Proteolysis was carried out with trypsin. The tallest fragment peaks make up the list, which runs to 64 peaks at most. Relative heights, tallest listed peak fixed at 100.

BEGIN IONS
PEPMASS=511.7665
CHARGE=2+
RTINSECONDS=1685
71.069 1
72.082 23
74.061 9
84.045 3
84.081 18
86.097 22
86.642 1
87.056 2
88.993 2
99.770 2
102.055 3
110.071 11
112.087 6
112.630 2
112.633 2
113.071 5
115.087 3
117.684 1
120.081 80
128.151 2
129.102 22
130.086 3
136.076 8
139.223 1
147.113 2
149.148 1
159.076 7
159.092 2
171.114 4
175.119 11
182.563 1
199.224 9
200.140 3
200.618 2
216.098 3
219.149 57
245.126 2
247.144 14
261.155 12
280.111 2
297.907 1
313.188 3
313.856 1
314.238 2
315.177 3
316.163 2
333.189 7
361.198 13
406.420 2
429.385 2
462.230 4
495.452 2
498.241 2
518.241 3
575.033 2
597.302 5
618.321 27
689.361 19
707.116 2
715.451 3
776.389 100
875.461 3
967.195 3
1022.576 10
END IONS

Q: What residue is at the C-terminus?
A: Residue: arginine (R).

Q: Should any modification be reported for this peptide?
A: None to report.

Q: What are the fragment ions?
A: y1 at 175.119, y3 at 333.189, y6 at 618.321, y7 at 689.361, y8 at 776.389, y9 at 875.461, b2 at 247.144, b5 at 462.230, y2-NH3 at 245.126, y3-H2O at 315.177, b3-H2O at 316.163, a2 at 219.149, int. SA at 159.076, int. SAG at 216.098, V immonium at 72.082, E-H2O immonium at 84.045, E immonium at 102.055, R-NH3 immonium at 112.087, F immonium at 120.081

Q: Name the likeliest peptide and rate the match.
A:
1. FVSAGVEASR: high

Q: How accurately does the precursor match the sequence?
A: We calculate m/z 511.7669, so the error is -0.8 ppm.

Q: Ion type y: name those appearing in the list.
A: y1, y3, y6, y7, y8 and y9.